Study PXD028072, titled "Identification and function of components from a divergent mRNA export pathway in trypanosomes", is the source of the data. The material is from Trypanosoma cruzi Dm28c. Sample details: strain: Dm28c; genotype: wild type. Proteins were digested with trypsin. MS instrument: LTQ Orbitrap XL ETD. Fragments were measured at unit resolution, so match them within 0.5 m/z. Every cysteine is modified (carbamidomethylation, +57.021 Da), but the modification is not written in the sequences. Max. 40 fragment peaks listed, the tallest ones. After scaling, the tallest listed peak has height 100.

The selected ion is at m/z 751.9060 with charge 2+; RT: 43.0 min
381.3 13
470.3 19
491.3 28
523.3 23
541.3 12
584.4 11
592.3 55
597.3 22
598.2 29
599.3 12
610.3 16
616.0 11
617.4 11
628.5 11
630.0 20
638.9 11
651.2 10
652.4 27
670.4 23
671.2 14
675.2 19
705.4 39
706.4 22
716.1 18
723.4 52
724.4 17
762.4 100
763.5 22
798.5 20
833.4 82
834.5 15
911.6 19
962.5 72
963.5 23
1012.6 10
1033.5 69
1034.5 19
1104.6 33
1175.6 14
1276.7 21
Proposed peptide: LLTAAAEAGLTSEAGK
Match confidence: 99%
Alternatives: none close
Modifications: none
Molecular formula: C64H111N17O24
Calculated monoisotopic mass: 1501.7988 Da
Mass error: -0.9 ppm
Share of listed intensity explained: 81%
Bonds covered: 10 of 15
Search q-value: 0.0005
Protein match: Thiol-dependent reductase 1 (TCDM_06784, V5DBY4)
Position in protein: 409-424
Protein's organism: Trypanosoma cruzi
Measured neutral mass: 1501.797 Da
Peak annotations: b4-H2O+ (381.3), b5+ (470.3), y5+ (491.3), b6-H2O+ (523.3), b6+ (541.3), y6+ (592.3), y14++ (638.9), b7-H2O+ (652.4), b7+ (670.4), y7+ (705.4), y7+ 13C (706.4), b8-H2O+ (723.4), b8-H2O+ 13C (724.4), y8+ (762.4), y8+ 13C (763.5), b9+ (798.5), y9+ (833.4), y9+ 13C (834.5), b10+ (911.6), y10+ (962.5), y10+ 13C (963.5), b11+ (1012.6), y11+ (1033.5), y11+ 13C (1034.5), y12+ (1104.6), y13+ (1175.6), y14+ (1276.7)